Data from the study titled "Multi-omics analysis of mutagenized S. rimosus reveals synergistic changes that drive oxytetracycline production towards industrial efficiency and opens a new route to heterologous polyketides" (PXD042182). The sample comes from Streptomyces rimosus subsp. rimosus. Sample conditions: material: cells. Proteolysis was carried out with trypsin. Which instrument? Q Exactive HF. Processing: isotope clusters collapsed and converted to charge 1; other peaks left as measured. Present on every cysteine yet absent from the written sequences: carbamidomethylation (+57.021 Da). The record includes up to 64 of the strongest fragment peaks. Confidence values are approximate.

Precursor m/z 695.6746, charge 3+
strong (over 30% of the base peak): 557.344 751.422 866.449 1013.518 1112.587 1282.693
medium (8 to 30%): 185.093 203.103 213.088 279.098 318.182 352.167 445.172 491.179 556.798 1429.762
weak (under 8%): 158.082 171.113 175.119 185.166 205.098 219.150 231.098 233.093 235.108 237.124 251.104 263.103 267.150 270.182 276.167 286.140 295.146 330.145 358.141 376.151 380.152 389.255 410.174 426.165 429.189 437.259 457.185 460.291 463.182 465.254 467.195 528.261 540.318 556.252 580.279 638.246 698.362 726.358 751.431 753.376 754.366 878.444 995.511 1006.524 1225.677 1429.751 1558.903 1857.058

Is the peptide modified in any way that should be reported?
No modifications to list.

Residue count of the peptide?
18 amino acid residues.

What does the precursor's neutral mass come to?
Evaluating 3 × (m/z − 1.00728) gives 2084.002 Da.

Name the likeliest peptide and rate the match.
ETYDFFGLVFDGHPALTR [very strong]

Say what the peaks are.
171.113 (internal GL), 175.119 (y1), 203.103 (a2), 205.098 (internal FG), 213.088 (b2-H2O), 231.098 (b2), 235.108 (internal DF-CO), 251.104 (internal YD-CO), 263.103 (internal DF), 267.150 (internal FF-CO), 270.182 (internal GLV), 276.167 (y2), 279.098 (internal YD), 295.146 (internal FF), 318.182 (internal FGL), 352.167 (internal FFG), 376.151 (b3-H2O), 389.255 (y3), 410.174 (internal DFF), 426.165 (internal YDF), 457.185 (internal FDGH), 460.291 (y4), 465.254 (internal FFGL), 467.195 (internal DFFG), 491.179 (b4-H2O), 540.318 (y5-NH3), 556.798 (y10(2+)), 557.344 (y5), 638.246 (b5-H2O), 751.422 (y7), 866.449 (y8), 995.511 (y9-H2O), 1013.518 (y9), 1112.587 (y10), 1225.677 (y11), 1282.693 (y12), 1429.762 (y13)